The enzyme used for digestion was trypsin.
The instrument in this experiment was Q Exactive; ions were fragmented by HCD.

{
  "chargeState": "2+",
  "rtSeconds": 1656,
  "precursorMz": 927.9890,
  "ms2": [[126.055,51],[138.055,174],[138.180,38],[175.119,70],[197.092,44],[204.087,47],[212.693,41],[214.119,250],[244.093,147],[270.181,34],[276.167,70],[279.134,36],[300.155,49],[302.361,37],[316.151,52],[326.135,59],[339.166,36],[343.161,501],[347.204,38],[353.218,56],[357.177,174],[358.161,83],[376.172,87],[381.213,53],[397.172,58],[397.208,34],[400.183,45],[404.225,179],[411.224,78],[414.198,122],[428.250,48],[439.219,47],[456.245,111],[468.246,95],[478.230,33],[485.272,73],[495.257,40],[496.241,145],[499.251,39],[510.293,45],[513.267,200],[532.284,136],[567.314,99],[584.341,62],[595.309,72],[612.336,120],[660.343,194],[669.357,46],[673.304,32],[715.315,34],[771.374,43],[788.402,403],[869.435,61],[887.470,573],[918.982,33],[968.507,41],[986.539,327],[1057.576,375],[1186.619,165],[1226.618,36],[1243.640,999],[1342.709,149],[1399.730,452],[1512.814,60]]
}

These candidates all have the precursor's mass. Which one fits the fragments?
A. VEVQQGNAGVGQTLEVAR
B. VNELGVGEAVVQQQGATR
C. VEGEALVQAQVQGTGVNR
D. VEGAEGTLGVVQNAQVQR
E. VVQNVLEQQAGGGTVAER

It's B: VNELGVGEAVVQQQGATR. b and y ions with a match: 3 for A, 23 for B, 1 for C, 2 for D and 1 for E.

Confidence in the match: 99%
Interpreted peaks:
y12+: 1243.640
y8+: 887.470
b3+: 343.161
y14+: 1399.730
y7+: 788.402
y10+: 1057.576
y9+: 986.539
b2+: 214.119
b5+: 513.267
y6+: 660.343
y4+: 404.225
NEL internal: 357.177
y11+: 1186.619
y13+: 1342.709
NE internal: 244.093
b5-NH3+: 496.241
y5+: 532.284
NELG internal: 414.198
b6+: 612.336
b4+: 456.245
a5+: 485.272
b6-NH3+: 595.309
y1+: 175.119
y2+: 276.167
a6+: 584.341
b9+: 869.435
y15+: 1512.814
b3-NH3+: 326.135
ELG internal: 300.155
a4+: 428.250
b4-NH3+: 439.219
b7+: 669.357
b2-NH3+: 197.092
y7-NH3+: 771.374
b10+: 968.507
b5-H2O+: 495.257
y3+: 347.204
NEL-H2O internal: 339.166
y12-NH3+: 1226.618
LGV internal: 270.181
p-H2O++: 918.982